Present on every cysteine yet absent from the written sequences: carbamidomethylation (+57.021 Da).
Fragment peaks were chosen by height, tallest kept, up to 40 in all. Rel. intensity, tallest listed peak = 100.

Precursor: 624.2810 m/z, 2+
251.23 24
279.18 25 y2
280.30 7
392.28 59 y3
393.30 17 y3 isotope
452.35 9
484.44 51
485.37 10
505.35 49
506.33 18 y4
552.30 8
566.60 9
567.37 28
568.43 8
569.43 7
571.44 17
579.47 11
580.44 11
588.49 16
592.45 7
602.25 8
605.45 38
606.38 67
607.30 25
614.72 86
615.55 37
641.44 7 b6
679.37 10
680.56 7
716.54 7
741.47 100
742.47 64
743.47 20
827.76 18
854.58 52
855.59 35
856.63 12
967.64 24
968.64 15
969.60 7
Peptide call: DSHSLTTNIME
Estimated probability: 0.95
Formula: C50H82N14O21S; Intensity explained: 12%; Backbone bonds with an ion: 4 of 10; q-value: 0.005; Protein's organism: Homo sapiens; Observed mass: 1246.547 Da

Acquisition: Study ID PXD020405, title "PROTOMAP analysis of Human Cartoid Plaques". The sample comes from Homo sapiens. Proteolysis was carried out with trypsin. Fragmentation: CID. Fragment m/z values are accurate only to about 0.5.